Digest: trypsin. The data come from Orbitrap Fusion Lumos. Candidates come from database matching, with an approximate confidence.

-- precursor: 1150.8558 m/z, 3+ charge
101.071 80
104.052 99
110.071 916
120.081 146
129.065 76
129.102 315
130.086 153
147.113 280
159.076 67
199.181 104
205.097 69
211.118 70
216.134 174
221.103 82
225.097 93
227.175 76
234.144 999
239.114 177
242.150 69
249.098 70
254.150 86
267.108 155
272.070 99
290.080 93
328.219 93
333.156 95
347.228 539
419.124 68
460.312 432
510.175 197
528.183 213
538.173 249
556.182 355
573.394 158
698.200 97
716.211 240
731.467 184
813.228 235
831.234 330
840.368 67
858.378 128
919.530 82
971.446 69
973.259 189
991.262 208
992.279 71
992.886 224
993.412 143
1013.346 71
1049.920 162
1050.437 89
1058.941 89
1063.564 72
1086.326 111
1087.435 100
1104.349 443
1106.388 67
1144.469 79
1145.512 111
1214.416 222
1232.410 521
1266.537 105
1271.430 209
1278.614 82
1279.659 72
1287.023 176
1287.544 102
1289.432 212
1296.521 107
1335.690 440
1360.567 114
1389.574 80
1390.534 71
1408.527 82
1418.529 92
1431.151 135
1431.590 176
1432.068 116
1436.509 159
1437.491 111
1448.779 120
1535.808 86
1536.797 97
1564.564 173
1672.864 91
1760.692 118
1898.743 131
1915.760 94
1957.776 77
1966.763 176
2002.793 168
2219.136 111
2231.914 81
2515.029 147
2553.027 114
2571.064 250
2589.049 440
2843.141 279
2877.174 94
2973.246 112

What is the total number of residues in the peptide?
It has 32 residues.

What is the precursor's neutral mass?
3449.546 Da, which is the difference m/z − 1.00728 multiplied by 3.

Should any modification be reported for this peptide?
Yes, this peptide carries carbamidomethylation on C2, carbamidomethylation on C5 and carbamidomethylation on C7.

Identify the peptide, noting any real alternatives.
EC[Carbamidomethyl]EHC[Carbamidomethyl]DC[Carbamidomethyl]LQGFQLTHSLGGGTGSGMGTLLISK, 99%

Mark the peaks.
* 101.071 = imm. Q
* 104.052 = imm. M
* 110.071 = imm. H
* 120.081 = imm. F
* 129.102 = y(1)-18
* 130.086 = y(1)-17
* 147.113 = y(1)
* 159.076 = internal-GT
* 199.181 = internal-LL-28
* 205.097 = internal-GF
* 211.118 = internal-TH-28
* 216.134 = y(2)-18
* 221.103 = internal-TH-18
* 225.097 = internal-HS
* 227.175 = internal-LL
* 234.144 = y(2)
* 239.114 = internal-TH
* 242.150 = internal-LQ
* 249.098 = internal-EH-18
* 267.108 = internal-EH
* 272.070 = b(2)-18
* 290.080 = b(2)
* 333.156 = internal-QGF
* 347.228 = y(3)
* 419.124 = b(3)
* 460.312 = y(4)
* 528.183 = a(4)
* 538.173 = b(4)-18
* 556.182 = b(4)
* 573.394 = y(5)
* 698.200 = b(5)-18
* 716.211 = b(5)
* 731.467 = y(7)
* 813.228 = b(6)-18
* 831.234 = b(6)
* 919.530 = y(9)
* 973.259 = b(7)-18
* 991.262 = b(7)
* 992.886 = b(16)-18^2
* 1049.920 = b(17)-17^2
* 1063.564 = y(11)
* 1086.326 = b(8)-18
* 1104.349 = b(8)
* 1214.416 = b(9)-18
* 1232.410 = b(9)
* 1266.537 = b(23)^2
* 1271.430 = b(10)-18
* 1289.432 = b(10)
* 1335.690 = y(15)
* 1360.567 = b(25)^2
* 1436.509 = b(11)
* 1448.779 = y(16)
* 1535.808 = y(17)
* 1564.564 = b(12)
* 1672.864 = y(18)
* 1760.692 = b(14)-18
* 1898.743 = b(15)-17
* 1915.760 = b(15)
* 2002.793 = b(16)
* 2219.136 = y(23)
* 2515.029 = b(23)-17
* 2571.064 = b(24)-18
* 2589.049 = b(24)
* 2973.246 = b(28)-18

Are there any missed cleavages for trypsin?
Zero missed sites.

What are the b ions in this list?
b2, b3, b4, b5, b6, b7, b8, b9, b10, b11, b12, b15, b16, b23, b24 and b25.